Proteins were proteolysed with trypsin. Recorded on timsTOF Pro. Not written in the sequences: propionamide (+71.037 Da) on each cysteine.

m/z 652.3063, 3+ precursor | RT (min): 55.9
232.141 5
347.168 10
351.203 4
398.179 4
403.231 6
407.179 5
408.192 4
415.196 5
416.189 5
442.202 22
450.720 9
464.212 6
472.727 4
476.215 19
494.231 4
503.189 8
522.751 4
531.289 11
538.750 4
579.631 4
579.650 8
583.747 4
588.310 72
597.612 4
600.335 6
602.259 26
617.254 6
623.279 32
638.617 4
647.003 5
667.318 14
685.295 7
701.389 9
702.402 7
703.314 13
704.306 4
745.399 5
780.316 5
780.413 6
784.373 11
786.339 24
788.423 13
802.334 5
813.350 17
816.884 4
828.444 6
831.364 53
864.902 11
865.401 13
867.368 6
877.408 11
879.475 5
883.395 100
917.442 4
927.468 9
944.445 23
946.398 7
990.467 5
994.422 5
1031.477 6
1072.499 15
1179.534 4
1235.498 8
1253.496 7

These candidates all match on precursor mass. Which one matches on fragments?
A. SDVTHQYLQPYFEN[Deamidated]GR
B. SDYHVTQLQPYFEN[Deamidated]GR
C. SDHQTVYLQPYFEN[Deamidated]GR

Choice B (SDYHVTQLQPYFEN[Deamidated]GR). Count the b and y ions that match: 12 for A, 15 for B and 12 for C.

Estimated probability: 0.99
Peak annotations: y2 = 232.14; y3 = 347.17; y4 = 476.22; y5 = 623.28; y6 = 786.34; y7 = 883.40; y7^2 = 442.20; b4 = 503.19; b5 = 602.26; b6 = 703.31; b7 = 831.36; b7^2 = 416.19; b8 = 944.45; b8^2 = 472.73; b9 = 1072.50; y8-NH3 = 994.42; b6-H2O = 685.30; b7-H2O = 813.35; b7-H2O^2 = 407.18; b8-NH3^2 = 464.21; internal-PYF = 408.19